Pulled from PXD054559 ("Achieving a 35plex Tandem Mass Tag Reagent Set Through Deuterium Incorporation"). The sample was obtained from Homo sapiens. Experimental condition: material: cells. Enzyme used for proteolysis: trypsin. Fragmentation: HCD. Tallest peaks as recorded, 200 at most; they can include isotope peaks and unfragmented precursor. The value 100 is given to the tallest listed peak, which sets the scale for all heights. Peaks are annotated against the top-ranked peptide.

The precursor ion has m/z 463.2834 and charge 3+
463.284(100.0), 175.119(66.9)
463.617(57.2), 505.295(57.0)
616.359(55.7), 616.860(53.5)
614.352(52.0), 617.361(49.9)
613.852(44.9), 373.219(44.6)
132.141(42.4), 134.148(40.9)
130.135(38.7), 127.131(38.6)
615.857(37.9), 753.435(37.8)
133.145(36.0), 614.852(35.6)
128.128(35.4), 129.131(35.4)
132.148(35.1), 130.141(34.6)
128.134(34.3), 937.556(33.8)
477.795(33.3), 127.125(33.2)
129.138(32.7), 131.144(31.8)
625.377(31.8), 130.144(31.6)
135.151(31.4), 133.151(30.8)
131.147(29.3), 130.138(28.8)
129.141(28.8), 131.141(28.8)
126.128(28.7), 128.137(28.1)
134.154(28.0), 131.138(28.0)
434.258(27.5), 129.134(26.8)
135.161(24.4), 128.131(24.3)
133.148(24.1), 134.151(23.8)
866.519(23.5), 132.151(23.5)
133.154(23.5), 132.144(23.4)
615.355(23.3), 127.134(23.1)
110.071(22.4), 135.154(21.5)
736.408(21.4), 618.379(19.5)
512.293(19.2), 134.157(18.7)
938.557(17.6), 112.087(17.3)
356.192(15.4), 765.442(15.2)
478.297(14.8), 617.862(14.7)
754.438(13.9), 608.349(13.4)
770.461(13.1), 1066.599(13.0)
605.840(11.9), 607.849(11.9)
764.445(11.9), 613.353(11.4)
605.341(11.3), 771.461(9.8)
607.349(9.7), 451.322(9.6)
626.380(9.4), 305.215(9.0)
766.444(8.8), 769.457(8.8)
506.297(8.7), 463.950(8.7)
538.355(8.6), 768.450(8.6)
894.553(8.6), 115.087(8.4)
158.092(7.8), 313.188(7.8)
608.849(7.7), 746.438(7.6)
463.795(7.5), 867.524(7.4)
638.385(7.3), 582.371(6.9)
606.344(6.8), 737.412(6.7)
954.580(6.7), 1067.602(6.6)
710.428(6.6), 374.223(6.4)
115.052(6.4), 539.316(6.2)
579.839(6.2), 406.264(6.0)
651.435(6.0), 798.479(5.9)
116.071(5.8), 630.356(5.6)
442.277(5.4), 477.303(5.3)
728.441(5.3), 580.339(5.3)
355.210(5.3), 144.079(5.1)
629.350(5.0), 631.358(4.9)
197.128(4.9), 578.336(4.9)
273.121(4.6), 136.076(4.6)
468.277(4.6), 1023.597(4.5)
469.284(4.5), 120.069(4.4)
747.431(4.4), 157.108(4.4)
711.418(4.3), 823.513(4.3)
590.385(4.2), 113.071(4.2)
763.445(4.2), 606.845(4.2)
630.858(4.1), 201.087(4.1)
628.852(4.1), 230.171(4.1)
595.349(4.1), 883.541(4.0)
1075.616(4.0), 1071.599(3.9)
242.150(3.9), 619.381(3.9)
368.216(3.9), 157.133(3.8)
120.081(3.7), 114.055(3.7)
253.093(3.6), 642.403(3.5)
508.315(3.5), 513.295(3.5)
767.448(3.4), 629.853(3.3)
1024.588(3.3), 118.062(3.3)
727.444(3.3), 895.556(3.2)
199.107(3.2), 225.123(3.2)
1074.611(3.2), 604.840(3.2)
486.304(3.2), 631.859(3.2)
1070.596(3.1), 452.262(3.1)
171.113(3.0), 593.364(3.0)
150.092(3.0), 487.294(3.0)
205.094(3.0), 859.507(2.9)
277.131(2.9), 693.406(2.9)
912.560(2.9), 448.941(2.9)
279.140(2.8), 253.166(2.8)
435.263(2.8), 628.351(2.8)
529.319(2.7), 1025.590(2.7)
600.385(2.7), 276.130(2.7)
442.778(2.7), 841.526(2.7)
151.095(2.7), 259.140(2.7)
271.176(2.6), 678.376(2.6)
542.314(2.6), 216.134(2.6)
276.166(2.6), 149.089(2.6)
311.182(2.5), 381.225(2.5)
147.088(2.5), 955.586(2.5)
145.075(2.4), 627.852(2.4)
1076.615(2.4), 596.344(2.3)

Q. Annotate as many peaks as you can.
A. 463.284 prec(3+) | 175.119 y1 | 463.617 prec(3+)+i | 505.295 b2 | 373.219 y3 | 132.141 reporter ion | 134.148 reporter ion | 130.135 reporter ion | 127.131 reporter ion | 753.435 y6-17 | 133.145 reporter ion | 128.128 reporter ion | 129.131 reporter ion | 132.148 reporter ion | 130.141 reporter ion | 128.134 reporter ion | 937.556 y8-17 | 477.795 y8(2+) | 127.125 reporter ion | 129.138 reporter ion | 131.144 reporter ion | 625.377 y5-17 | 130.144 reporter ion | 135.151 reporter ion | 133.151 reporter ion | 131.147 reporter ion | 130.138 reporter ion | 129.141 reporter ion | 131.141 reporter ion | 126.128 reporter ion | 128.137 reporter ion | 134.154 reporter ion | 131.138 reporter ion | 434.258 b1 | 129.134 reporter ion | 135.161 reporter ion | 128.131 reporter ion | 133.148 reporter ion | 134.151 reporter ion | 866.519 y7-17 | 132.151 reporter ion | 133.154 reporter ion | 132.144 reporter ion | 127.134 reporter ion | 135.154 reporter ion | 618.379 b3 | 512.293 y4-17 | 134.157 reporter ion | 938.557 y8-17+i | 112.087 Imm-R-17 | 356.192 y3-17 | 478.297 y8(2+)+i | 754.438 y6-17+i | 770.461 y6 | 771.461 y6+i | 626.380 y5-17+i | 305.215 intact tag | 506.297 b2+i | 463.950 prec(3+)+2i | 158.092 y1-17 | 313.188 y5-17(2+) | 746.438 b4 | 867.524 y7-17+i | 954.580 y8 | 374.223 y3+i | 406.264 a1 | 442.277 y7(2+) | 477.303 a2 | 355.210 y3-18 | 157.108 y1-18 | 590.385 a3 | 883.541 y7 | 242.150 internal-LQ | 619.381 b3+i | 642.403 y5 | 508.315 b6(2+) | 513.295 y4-17+i | 199.107 internal-PT | 171.113 internal-PT-28 | 435.263 b1+i | 529.319 y4 | 442.778 y7(2+)+i | 259.140 y2-17 | 276.166 y2 | 955.586 y8+i

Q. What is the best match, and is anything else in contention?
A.
  (+304.21)-EALQLRPTR | 99%

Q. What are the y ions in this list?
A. y1, y2, y3, y4, y5, y6, y7 and y8.

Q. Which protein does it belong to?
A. tRNA 2'-phosphotransferase 1 (TRPT1, Q86TN4), residues 216 to 224.

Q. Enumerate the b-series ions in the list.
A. b1, b2, b3, b4 and b6.

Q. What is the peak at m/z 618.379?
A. What appears at m/z 618.379 is b3, namely the first 3 residues (EAL), charge 1+.